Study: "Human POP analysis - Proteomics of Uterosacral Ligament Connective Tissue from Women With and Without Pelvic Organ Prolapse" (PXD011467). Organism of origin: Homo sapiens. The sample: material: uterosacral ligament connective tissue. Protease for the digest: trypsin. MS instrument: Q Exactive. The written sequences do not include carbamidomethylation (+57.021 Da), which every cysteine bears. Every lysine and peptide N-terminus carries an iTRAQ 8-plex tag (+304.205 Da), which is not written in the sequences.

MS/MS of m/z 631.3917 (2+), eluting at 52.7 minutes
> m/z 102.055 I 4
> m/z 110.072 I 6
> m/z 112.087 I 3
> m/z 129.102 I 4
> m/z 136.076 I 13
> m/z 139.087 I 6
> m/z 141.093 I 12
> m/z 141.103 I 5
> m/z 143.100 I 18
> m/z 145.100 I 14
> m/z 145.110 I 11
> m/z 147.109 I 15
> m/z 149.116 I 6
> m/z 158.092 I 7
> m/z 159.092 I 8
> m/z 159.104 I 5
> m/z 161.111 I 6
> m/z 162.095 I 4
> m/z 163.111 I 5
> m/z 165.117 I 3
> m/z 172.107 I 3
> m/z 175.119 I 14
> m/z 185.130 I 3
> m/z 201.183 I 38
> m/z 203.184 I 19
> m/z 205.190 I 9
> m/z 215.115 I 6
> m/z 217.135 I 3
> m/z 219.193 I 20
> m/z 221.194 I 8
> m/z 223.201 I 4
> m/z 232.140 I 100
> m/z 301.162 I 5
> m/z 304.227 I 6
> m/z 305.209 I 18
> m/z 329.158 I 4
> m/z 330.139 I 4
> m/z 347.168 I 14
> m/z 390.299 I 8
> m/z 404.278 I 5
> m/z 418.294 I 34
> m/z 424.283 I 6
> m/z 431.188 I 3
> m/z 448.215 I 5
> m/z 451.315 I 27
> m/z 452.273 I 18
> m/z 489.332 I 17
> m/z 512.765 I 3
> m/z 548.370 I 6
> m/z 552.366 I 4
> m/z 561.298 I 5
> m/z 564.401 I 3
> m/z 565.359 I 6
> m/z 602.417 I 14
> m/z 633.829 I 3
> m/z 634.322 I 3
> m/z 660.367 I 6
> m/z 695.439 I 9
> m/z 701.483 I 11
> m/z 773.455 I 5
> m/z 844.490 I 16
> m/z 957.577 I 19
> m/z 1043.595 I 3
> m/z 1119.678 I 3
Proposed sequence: IALVITDGR
How sure: 99%
Alternatives: none close
Precursor error: -1.6 ppm
Share of listed intensity explained: 41%
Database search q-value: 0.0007
Precursor neutral mass: 1260.769 Da
Marked peaks: 112.09 [imm(R-NH3)], 158.09 [y1-NH3+], 175.12 [y1+], 185.13 [int(AL)], 215.12 [y2-NH3+], 232.14 [y2+], 329.16 [y3-H2O+], 330.14 [y3-NH3+], 347.17 [y3+], 390.30 [a1+], 418.29 [b1+], 431.19 [y4-NH3+], 448.22 [y4+], 489.33 [b2+], 561.30 [y5+], 602.42 [b3+], 660.37 [y6+], 701.48 [b4+], 773.46 [y7+], 844.49 [y8+]